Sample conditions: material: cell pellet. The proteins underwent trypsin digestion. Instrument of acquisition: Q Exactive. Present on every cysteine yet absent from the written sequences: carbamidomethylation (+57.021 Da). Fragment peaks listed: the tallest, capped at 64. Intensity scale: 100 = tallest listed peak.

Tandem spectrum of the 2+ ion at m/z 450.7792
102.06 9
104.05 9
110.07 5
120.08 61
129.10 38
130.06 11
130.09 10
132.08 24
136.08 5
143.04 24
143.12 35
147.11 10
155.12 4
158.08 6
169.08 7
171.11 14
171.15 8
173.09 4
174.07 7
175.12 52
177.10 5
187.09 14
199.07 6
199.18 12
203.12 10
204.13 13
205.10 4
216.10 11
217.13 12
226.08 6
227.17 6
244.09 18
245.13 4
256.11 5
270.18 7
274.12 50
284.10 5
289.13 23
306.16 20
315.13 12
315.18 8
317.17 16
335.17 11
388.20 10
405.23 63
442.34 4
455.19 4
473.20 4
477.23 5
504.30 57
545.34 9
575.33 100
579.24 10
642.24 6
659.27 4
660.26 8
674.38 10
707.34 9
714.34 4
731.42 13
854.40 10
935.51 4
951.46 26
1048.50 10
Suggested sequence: ILEERLK (confidence 45%); or LLELLGSR (confidence 10%)
The evidence is split between these peptides.
Explained peaks, assuming the first: 147.11 = y1, 545.34 = y4, 674.38 = y5, 227.17 = b2, 129.10 = y1-H2O, 130.09 = y1-NH3, 199.18 = a2, 102.06 = immonium E
Probable co-eluting peptide: NEATGFGVAVVMR (3+, m/z 450.90): 175.12 = y1, 244.09 = b2, 306.16 = y2, 315.13 = b3, 405.23 = y3, 473.20 = b5, 504.30 = y4, 575.33 = y5, 731.42 = y7, 935.51 = y9